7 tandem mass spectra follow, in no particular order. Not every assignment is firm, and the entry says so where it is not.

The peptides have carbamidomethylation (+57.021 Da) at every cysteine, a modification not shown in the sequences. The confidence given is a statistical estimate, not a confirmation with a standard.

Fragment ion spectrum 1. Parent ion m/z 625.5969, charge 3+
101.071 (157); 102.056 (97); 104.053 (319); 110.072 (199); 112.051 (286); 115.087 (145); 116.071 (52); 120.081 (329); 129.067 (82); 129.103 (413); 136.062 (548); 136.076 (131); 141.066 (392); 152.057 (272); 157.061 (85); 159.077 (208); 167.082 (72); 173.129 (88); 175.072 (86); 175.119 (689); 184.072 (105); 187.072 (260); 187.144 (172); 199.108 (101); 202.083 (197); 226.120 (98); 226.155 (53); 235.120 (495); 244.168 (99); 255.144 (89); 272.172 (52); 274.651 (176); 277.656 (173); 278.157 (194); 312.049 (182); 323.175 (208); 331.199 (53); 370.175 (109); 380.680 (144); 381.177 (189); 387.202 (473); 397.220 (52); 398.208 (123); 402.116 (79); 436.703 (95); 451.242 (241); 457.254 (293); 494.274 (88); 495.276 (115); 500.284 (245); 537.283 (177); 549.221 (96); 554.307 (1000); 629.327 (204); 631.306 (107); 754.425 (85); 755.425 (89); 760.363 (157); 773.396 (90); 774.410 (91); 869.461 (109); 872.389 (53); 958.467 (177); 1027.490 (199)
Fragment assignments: 175.119 (y1+) | 387.202 (y3+) | 500.284 (y4+) | 629.327 (y5+) | 760.363 (y6+) | 958.467 (y8+) | 187.072 (b2+) | 370.175 (y3-NH3+) | 1027.490 (y9-H3PO4+) | 631.306 (y11-H3PO4++) | 159.077 (a2+) | 402.116 (int PHS[Phospho]) | 101.071 (Q immonium) | 102.056 (E immonium) | 104.053 (M immonium) | 110.072 (H immonium)
Best match: ADSNQPHS[Phospho]PTMELPDR
Reliability: 0.95
Formula: C73H116N23O31PS

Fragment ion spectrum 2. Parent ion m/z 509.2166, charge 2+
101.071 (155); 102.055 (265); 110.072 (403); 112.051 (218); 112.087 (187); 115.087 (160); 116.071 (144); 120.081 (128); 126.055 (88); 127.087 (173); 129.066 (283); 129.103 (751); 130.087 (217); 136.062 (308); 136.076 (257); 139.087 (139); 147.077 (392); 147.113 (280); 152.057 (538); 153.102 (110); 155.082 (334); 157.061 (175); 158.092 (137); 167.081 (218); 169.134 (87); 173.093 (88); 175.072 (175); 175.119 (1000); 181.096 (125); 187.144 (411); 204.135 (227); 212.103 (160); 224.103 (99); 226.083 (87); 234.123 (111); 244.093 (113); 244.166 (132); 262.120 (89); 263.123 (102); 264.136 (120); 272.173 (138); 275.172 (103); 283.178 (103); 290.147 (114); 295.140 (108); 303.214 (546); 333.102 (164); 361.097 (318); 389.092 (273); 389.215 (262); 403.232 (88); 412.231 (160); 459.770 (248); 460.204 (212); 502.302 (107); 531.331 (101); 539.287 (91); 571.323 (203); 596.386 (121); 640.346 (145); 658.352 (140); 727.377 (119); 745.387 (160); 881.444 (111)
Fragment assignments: 175.119 (y1+) | 290.147 (y2+) | 389.215 (y3+) | 502.302 (y4+) | 175.072 (b2+) | 158.092 (y1-NH3+) | 571.323 (y5-H3PO4+) | 658.352 (y6-H3PO4+) | 745.387 (y7-H3PO4+) | 157.061 (b2-H2O+) | 244.093 (b3-H2O+) | 147.077 (a2+) | 112.087 (R-NH3 immonium)
Best match: SSSSS[Phospho]LVDR
Reliability: 0.85
Could also be: SSSS[Phospho]SLVDR, probability 0.10
Formula: C36H65N12O20P

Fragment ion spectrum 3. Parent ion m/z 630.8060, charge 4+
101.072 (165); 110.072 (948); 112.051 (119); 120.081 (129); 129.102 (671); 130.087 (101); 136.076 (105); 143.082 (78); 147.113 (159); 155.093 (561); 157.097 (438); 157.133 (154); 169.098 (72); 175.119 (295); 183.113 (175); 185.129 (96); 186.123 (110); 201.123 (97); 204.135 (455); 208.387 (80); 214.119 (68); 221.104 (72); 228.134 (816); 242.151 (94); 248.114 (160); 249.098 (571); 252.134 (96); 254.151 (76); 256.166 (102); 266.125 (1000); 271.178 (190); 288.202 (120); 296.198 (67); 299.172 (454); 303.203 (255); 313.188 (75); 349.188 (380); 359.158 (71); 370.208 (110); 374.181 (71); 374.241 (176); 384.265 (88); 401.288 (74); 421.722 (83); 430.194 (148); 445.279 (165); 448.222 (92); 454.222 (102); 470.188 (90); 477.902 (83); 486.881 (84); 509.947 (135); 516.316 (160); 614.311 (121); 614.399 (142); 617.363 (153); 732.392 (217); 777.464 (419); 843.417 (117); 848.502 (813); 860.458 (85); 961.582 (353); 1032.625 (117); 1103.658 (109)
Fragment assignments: none made
Best match: not identified

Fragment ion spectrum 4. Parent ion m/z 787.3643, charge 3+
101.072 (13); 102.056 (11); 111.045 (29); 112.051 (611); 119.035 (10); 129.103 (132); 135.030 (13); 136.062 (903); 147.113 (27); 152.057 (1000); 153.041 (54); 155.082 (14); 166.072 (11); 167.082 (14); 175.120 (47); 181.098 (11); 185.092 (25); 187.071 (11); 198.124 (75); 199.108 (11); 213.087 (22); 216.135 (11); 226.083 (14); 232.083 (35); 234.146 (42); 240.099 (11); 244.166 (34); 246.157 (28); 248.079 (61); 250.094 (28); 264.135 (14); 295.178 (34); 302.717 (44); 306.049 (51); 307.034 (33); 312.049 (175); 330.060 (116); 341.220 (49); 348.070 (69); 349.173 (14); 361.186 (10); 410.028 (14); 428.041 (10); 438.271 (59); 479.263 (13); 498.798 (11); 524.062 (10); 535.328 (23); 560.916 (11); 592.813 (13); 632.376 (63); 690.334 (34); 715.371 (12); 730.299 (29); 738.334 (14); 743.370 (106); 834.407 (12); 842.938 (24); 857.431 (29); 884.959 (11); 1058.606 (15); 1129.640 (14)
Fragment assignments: none made
Best match: no reliable match

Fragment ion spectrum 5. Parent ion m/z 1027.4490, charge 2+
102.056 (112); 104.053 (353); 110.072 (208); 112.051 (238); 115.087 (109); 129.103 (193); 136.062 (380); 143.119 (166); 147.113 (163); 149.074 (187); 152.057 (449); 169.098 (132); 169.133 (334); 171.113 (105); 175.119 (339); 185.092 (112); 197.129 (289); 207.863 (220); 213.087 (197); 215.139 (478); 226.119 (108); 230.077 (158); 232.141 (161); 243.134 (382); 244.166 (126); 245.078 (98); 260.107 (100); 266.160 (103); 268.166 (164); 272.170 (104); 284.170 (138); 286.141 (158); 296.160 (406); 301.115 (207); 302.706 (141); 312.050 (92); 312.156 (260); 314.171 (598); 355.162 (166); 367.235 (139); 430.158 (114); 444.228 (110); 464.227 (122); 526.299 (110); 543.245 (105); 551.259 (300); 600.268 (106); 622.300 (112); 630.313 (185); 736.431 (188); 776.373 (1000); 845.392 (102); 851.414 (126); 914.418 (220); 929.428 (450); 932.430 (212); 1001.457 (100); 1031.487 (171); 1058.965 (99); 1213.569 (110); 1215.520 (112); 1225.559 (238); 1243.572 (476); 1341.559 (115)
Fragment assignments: 175.119 (y1+) | 232.141 (y2+) | 464.227 (y4+) | 551.259 (y5+) | 622.300 (y6+) | 776.373 (y8+) | 1341.559 (y13+) | 243.134 (b2+) | 314.171 (b3+) | 845.392 (y9-H3PO4+) | 932.430 (y10-H3PO4+) | 1031.487 (y11-H3PO4+) | 1243.572 (y13-H3PO4+) | 296.160 (b3-H2O+) | 102.056 (a1+) | 215.139 (a2+) | 143.119 (int AV-CO) | 169.098 (int AP) | 171.113 (int AV) | 185.092 (int PD-CO) | 213.087 (int PD) | 226.119 (int GAP) | 230.077 (int DGG) | 286.141 (int AVD) | 301.115 (int DGGA) | 312.156 (int PDV) | 104.053 (M immonium)
Best match: EIAVDGGAPDVSS[Phospho]PGASTMGR
Reliability: 0.90
Could also be: EIAVDGGAPDVS[Phospho]SPGASTMGR, probability 0.05
Formula: C80H133N24O35PS

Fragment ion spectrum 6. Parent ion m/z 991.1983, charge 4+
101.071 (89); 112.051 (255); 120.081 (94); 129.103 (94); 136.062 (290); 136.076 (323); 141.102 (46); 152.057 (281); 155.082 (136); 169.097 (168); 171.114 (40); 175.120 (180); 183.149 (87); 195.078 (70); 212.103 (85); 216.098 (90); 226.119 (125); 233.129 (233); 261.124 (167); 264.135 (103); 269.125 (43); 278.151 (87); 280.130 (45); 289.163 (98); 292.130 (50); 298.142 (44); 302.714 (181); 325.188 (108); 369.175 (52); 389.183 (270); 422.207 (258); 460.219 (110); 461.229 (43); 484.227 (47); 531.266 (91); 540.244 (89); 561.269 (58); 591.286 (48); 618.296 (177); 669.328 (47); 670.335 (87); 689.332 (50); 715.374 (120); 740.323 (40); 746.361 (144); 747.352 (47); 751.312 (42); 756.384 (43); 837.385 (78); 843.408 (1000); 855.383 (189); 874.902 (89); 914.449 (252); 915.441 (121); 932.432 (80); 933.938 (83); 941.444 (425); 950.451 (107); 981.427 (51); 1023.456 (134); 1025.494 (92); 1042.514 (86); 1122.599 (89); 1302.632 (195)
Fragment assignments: none made
Best match: no confident match

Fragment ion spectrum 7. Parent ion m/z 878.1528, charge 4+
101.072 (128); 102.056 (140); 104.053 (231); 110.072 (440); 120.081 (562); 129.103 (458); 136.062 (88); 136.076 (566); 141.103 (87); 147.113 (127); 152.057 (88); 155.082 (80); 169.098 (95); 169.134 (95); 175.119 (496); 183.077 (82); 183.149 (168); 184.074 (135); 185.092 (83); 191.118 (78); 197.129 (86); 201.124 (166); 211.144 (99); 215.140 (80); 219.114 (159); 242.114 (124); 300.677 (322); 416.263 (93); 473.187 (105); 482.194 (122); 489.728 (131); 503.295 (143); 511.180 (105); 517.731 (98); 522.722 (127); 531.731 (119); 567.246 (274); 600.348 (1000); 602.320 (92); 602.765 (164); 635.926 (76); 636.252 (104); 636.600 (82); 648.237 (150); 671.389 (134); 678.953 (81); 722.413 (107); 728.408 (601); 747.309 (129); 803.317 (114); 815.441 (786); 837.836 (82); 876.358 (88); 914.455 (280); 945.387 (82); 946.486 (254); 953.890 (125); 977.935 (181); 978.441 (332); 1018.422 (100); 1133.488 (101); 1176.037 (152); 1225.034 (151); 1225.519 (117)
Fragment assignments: none made
Best match: no reliable match

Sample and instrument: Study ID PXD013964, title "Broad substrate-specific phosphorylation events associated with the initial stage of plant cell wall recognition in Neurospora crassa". The sample derives from Neurospora crassa. The instrument was Q Exactive.